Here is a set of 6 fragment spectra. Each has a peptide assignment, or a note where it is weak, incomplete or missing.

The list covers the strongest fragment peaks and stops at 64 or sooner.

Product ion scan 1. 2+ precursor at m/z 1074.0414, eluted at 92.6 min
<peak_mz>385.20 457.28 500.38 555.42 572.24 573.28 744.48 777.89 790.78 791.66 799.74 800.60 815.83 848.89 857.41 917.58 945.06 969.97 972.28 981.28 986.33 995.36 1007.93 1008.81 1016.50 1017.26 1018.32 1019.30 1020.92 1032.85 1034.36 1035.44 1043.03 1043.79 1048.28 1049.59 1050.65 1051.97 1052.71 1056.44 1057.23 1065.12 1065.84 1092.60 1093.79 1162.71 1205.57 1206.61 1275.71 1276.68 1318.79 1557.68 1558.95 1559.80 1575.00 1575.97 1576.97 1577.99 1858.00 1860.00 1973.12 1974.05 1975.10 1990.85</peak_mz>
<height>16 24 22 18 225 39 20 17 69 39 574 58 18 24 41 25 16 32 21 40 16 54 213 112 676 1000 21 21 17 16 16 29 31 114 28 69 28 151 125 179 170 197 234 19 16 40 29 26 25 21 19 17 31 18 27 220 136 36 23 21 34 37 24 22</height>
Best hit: no reliable match

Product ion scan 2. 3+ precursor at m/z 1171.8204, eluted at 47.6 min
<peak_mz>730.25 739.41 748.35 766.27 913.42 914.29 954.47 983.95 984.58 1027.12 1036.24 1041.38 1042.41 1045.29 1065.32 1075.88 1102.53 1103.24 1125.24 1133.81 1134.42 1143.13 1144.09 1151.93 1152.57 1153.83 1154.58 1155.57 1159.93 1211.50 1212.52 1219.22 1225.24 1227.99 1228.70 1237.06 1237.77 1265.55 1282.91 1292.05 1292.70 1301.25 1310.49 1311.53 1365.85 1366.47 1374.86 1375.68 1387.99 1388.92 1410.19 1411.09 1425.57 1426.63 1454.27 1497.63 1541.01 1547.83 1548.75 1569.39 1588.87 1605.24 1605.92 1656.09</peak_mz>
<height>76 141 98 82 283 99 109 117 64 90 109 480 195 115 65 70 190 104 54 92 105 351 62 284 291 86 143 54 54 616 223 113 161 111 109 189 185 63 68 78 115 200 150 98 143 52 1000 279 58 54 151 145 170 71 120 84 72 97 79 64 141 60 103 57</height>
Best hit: SSDSGSSSAPSDSHSGDLTYYDVGLGAC[Propionamide]GFDDTGK
Estimated probability: 90%
Identified fragments: 739.41 [y7], 766.27 [b9], 913.42 [y8], 914.29 [y8 M+1], 954.47 [b20-H2O++], 984.58 [y9], 1041.38 [y10], 1042.41 [y10 M+1], 1045.29 [b21++], 1065.32 [b12], 1102.53 [b22++], 1134.42 [b13-H2O], 1143.13 [y34+++ or b23-H2O++], 1151.93 [b23++], 1154.58 [y11], 1155.57 [y11 M+1], 1211.50 [y12], 1212.52 [y12 M+1], 1225.24 [y23++], 1227.99 [b25-H2O++], 1237.06 [b25++], 1265.55 [b26++], 1282.91 [y24++], 1292.05 [b27-H2O++], 1301.25 [b27++], 1310.49 [y13], 1311.53 [y13 M+1], 1374.86 [y26++], 1387.99 [b28++], 1410.19 [y27++], 1425.57 [y14], 1426.63 [y14 M+1], 1497.63 [y29++], 1541.01 [y30++], 1547.83 [b31++], 1569.39 [y31++], 1588.87 [y15], 1605.24 [b32++]

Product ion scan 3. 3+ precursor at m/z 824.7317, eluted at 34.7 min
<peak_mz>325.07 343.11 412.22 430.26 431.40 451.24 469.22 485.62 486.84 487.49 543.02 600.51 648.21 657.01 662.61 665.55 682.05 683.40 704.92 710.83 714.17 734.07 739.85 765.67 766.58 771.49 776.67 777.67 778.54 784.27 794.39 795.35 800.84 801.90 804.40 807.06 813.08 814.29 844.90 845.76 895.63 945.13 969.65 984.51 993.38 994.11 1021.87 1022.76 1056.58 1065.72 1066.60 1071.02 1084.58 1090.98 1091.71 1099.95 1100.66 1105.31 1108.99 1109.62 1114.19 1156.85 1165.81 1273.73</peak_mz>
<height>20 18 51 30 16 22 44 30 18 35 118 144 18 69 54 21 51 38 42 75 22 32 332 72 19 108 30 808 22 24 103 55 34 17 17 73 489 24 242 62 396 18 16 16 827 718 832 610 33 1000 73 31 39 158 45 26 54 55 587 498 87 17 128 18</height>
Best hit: AALSSGPVTTC[Carbamidomethyl]DIN[Deamidated]DRPLGDANAR
Estimated probability: 75%
Not ruled out: AALSSGPVTTC[Carbamidomethyl]DINDRPLGDAN[Deamidated]AR (20%)
Localization is not certain.
Identified fragments for the leading candidate: 412.22 [b5-H2O], 430.26 [b5], 469.22 [b6-H2O], 543.02 [y10++], 600.51 [y11++], 683.40 [b8], 739.85 [y21+++], 771.49 [y22-H2O+++], 777.67 [y22+++], 784.27 [b9], 794.39 [y14++], 813.08 [y8], 844.90 [y15++], 895.63 [y16++], 993.38 [y18++], 1021.87 [y19++ or b20++], 1065.72 [y20++], 1084.58 [y10], 1108.99 [y21++], 1114.19 [b22++], 1165.81 [y22++]

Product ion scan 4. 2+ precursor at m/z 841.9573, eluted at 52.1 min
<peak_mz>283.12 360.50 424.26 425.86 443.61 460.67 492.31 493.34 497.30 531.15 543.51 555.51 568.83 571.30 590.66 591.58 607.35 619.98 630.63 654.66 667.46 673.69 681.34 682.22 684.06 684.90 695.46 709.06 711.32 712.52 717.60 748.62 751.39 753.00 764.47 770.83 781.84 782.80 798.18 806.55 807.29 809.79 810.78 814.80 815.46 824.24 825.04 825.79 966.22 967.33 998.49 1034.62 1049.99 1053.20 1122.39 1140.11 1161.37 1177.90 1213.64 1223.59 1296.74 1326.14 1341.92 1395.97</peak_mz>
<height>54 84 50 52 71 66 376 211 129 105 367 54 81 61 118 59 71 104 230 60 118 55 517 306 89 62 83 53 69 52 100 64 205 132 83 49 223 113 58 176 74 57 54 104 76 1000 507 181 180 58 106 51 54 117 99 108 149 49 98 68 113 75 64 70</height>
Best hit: [Formyl]-SILGATNPLASSPGTIR
Estimated probability: 85%
Identified fragments: 543.51 [y5], 571.30 [b6], 607.35 [y12++], 667.46 [b7-H2O], 764.47 [b8-H2O], 966.22 [b10], 967.33 [b10 M+1], 998.49 [y10], 1122.39 [b12-H2O], 1213.64 [y12]

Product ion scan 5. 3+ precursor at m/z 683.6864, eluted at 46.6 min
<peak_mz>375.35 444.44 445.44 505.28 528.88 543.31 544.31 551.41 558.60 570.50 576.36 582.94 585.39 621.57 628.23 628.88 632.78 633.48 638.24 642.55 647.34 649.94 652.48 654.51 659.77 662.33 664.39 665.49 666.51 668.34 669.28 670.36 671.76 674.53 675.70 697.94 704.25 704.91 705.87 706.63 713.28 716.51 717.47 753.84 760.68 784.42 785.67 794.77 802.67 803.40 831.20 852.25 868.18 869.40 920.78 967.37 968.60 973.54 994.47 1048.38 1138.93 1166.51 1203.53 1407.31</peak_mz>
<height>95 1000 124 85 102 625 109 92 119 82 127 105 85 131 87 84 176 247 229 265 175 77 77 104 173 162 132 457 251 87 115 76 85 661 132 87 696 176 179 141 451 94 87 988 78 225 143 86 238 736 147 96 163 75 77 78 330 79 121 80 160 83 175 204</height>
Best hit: LAADGPIPC[Carbamidomethyl]VN[Deamidated]GVAAVVPGDR
Estimated probability: 85%
Identified fragments: 444.44 [y4], 445.44 [y4 M+1], 543.31 [y5], 544.31 [y5 M+1], 633.48 [b13++], 638.24 [b7], 642.55 [y6], 659.77 [b14-H2O++], 669.28 [b14++], 704.25 [b15++], 713.28 [y7], 753.84 [b16++], 784.42 [y8], 803.40 [b17++], 852.25 [b18++], 968.60 [y20++], 994.47 [b10], 1166.51 [b12]

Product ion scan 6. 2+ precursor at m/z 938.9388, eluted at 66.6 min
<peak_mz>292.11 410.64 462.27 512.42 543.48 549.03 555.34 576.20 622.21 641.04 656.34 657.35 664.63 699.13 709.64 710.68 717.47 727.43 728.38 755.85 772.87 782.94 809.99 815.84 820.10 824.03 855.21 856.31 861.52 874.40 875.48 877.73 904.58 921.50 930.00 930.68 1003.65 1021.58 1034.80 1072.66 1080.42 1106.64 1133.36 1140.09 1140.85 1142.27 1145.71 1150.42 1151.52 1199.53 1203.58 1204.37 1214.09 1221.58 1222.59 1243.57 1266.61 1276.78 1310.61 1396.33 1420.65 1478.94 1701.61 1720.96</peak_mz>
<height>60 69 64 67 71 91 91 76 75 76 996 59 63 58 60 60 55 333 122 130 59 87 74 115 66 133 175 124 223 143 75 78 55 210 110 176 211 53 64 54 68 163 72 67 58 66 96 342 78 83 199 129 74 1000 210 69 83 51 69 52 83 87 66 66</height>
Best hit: TNDLVLAEFFAPWC[Carbamidomethyl]GH
Estimated probability: 99%
Identified fragments: 543.48 [b5], 656.34 [y5 or b6], 717.47 [y12++], 727.43 [b7 or y6], 874.40 [y7], 875.48 [y7 M+1], 930.00 [p-H2O++], 1003.65 [b9], 1021.58 [y8], 1150.42 [y9], 1151.52 [y9 M+1], 1203.58 [b11-H2O or y10-H2O], 1221.58 [y10], 1222.59 [y10 M+1]

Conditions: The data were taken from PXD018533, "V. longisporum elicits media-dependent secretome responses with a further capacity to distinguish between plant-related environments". The sample was obtained from Verticillium longisporum. The study compares the secreted proteins (exoproteome) of the vascular plant pathogen Verticillium longisporum grown in different media, including non-plant media, pectin-rich simulated xylem medium and xylem sap extracted from Brassica napus. Pre-grown mycelium was shifted into each medium for four days, and supernatant proteins were analysed by gel-based label-free LC-MS/MS. Proteins were subjected to digestion with trypsin. Tandem mass spectra were obtained on LTQ Orbitrap Velos by means of CID fragmentation. Low-resolution MS/MS; allow 0.5 m/z on fragment masses.